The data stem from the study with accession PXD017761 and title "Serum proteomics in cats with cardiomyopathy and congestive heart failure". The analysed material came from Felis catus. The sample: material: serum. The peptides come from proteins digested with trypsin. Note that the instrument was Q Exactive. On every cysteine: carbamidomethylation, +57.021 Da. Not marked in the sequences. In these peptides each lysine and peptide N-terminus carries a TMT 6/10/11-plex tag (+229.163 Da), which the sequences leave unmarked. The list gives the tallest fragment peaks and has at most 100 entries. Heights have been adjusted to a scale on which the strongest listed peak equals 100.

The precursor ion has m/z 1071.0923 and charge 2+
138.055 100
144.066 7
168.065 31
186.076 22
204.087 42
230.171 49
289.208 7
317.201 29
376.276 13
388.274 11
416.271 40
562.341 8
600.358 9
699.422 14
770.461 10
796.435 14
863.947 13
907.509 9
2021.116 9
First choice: SVPSVAHGGPLNAYGEK
Match confidence: 0.99
Molecular formula: C90[13C]8H155N23[15N]2O28
Theoretical neutral mass: 2140.1682 Da
Mass error: +0.8 ppm
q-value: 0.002
Species: Felis catus
Neutral mass: 2140.170 Da
Order not shown by the fragments: P3-S4, G8-N12, A13-Y14, G15-E16
Annotated peaks: 230.171 whole tag, 289.208 a1, 317.201 b1, 376.276 y1, 388.274 a2, 416.271 b2, 562.341 y3, 600.358 b4, 699.422 b5, 770.461 b6, 796.435 y5, 907.509 b7